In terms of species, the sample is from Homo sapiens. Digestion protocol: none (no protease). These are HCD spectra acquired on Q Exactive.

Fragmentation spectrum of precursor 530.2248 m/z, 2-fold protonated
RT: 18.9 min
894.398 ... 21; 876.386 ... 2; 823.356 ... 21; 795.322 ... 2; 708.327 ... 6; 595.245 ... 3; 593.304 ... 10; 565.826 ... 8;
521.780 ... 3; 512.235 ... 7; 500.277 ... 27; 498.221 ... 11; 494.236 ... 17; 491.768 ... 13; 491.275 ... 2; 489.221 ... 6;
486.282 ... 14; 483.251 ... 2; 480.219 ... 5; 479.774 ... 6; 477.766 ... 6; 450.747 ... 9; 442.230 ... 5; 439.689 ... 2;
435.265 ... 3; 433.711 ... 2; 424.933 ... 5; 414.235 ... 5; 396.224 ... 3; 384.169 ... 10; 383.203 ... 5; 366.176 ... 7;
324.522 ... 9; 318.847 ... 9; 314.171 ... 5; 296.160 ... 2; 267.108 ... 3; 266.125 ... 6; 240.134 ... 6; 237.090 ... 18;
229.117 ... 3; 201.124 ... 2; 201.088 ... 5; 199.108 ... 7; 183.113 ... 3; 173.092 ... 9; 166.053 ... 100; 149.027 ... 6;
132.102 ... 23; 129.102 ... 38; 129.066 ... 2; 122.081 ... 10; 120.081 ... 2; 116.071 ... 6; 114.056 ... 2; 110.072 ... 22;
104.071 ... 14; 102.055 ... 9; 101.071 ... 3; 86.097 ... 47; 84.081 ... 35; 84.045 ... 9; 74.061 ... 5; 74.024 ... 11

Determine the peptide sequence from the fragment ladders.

Precursor neutral mass is 1058.435 Da (m/z 530.2248, charge state 2+).

With a proton (1.007) as the starting point, the b ladder from the N-terminus reads:
b2 229.117: +228.110 = a gap that may be D + L/I, or E + V, or M + P (this step gives no order)
b3 366.176: +137.059 = H
b4 494.236: +128.060 = Q
b5 593.304: +99.068 = V
b6 708.327: +115.023 = D
b7 823.356: +115.029 = D
b8 894.398: +71.042 = A
Taking water and the last b ion from MH+ leaves 147.03 = M(+15.99)

That gives <228.110>HQVDDAM(+15.99); these steps do not settle the rest.

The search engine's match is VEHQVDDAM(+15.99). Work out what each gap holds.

228.110: VE, 228.111 by calculation
Peptide mass: 1058.434 Da (calculated).

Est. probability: 99%
Fragment annotation:
y1+ 166.05
y2+ 237.09
b2+ 229.12
b3+ 366.18
b4+ 494.24
b5+ 593.30
b6+ 708.33
b7+ 823.36
b8+ 894.40
y2-CH4SO+ 173.09
b8-H2O+ 876.39
a2+ 201.12
precursor-CH4SO++ 498.22
internal HQVD 480.22
imm. E-H2O 84.05
imm. Q 101.07
imm. E 102.06
imm. H 110.07